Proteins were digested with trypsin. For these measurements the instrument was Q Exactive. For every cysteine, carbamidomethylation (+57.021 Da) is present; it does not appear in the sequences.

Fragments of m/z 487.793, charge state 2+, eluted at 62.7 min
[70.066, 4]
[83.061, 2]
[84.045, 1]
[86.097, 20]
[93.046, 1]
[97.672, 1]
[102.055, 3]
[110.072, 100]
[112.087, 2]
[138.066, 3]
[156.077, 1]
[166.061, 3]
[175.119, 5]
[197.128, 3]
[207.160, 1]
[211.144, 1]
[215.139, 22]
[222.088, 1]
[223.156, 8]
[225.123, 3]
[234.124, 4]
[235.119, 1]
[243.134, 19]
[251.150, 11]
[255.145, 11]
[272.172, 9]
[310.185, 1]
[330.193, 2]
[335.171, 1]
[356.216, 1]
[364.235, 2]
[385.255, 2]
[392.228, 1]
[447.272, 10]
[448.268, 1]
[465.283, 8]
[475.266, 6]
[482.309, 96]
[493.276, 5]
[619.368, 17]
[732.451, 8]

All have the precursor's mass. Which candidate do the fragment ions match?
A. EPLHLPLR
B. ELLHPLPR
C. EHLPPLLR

Option B. The b and y ion matches total 2 for A, 10 for B and 1 for C.

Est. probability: 99%
Matched peaks: 110.072 (immonium H); 482.309 (y4); 215.139 (a2); 86.097 (immonium L/I); 243.134 (b2); 619.368 (y5); 251.150 (int. LH); 255.145 (y2-NH3); 272.172 (y2); 465.283 (y4-NH3); 732.451 (y6); 223.156 (int. LH-CO); 475.266 (b4-H2O); 175.119 (y1); 493.276 (b4); 70.066 (immonium P); 225.123 (b2-H2O); 102.055 (a1); 385.255 (y3); 112.087 (immonium R-NH3); 364.235 (int. LLH); 356.216 (b3); 235.119 (int. HP); 84.045 (immonium E-H2O); 310.185 (y5 2+); 211.144 (int. PL)